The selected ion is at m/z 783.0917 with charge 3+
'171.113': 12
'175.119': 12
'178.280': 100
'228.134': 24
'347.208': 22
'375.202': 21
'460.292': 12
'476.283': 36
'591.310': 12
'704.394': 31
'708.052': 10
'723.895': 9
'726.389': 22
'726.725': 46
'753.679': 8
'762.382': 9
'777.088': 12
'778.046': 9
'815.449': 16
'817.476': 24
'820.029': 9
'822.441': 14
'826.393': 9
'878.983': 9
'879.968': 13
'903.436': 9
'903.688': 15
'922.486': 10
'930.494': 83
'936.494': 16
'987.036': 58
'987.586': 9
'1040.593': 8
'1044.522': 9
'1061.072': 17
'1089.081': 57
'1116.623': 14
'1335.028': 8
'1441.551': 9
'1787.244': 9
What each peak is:
mz,ion
175.119,y1 +R
476.283,y4 +TSI
591.310,y5 +D
704.394,y6 +L
817.476,y7 +L
987.586,y9 +GL
815.449,y14^2
879.968,y15^2 +E
930.494,y16^2 +T
1089.081,y19^2 +GFI
726.389,y19^3
171.113,b2 +GL
228.134,b3 +G
375.202,b4 +F
1116.623,b10
822.441,b15^2
878.983,b16^2 +L
936.494,b17^2 +D
347.208,a4
777.088,precursor-H2O^3
726.725,y19^3 iso1
Candidate: GLGFITENRKDEGLLLDTSIR
ID confidence: 99%
Modifications: none
Molecular formula: C102H171N29O34
Calculated mass: 2346.2543 Da
Share of listed intensity explained: 60%
Backbone bonds with an ion: 13 of 20
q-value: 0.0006
Neutral mass: 2346.253 Da

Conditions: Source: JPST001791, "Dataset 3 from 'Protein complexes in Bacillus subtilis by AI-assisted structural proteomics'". In terms of species, the sample is from Bacillus subtilis subsp. subtilis str. 168. Sample conditions: strain: 168; material: cells, soluble proteome; treatment: in-cell crosslinking with DSSO; extract: crosslinked peptides enriched by cation exchange and size exclusion chromatography. The sample was digested using trypsin. Spectra from Orbitrap Fusion Lumos.